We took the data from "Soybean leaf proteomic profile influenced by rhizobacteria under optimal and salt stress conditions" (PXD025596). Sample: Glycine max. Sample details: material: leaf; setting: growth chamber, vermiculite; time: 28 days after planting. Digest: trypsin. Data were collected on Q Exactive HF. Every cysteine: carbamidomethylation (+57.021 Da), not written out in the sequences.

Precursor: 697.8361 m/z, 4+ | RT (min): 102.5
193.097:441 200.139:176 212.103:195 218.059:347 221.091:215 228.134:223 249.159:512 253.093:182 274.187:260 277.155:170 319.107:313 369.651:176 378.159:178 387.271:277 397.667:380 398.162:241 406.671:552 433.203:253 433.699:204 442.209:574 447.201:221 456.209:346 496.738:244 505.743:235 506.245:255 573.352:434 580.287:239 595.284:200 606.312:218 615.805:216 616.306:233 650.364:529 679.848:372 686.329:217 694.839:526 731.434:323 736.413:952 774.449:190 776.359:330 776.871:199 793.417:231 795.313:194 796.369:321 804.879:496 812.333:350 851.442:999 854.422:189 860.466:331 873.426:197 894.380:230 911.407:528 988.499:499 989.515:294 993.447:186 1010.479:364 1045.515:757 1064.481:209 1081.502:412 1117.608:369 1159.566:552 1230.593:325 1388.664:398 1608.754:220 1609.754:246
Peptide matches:
1. CGTALDHGVVAVGYGTANGHDYWIVR, 0.99
Modified residues: only the fixed ones | Calculated mass: 2787.3187 Da | Precursor error: -1.2 ppm | Backbone bonds with an ion: 19 of 25 | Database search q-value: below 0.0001 | Protein's organism: Glycine max | Order not shown by the fragments: C1-G2, A4-H7, G15-T16, V25-R26
Assigned peaks: internal GY-CO = 193.10 | b2+ = 218.06 | internal GY = 221.09 | internal AVG = 228.13 | internal DH = 253.09 | y2+ = 274.19 | b3+ = 319.11 | b7++ = 378.16 | y3+ = 387.27 | b8-H2O++ = 397.67 | b8++ = 406.67 | b9-H2O++ = 447.20 | b9++ = 456.21 | b10-H2O++ = 496.74 | b10++ = 505.74 | b10++ M+1 = 506.25 | y4+ = 573.35 | y9++ = 580.29 | y10++ = 615.81 | y10++ M+1 = 616.31 | y12-NH3++ = 686.33 | y12++ = 694.84 | y5+ = 736.41 | y13++ = 776.36 | y14-NH3++ = 796.37 | y14++ = 804.88 | b8+ = 812.33 | y6+ = 851.44 | y15++ = 854.42 | b9+ = 911.41 | y7+ = 988.50 | b10+ = 1010.48 | y8+ = 1045.52 | b11+ = 1081.50 | y9+ = 1159.57 | y10+ = 1230.59 | y12+ = 1388.66 | y14+ = 1608.75 | y14+ M+1 = 1609.75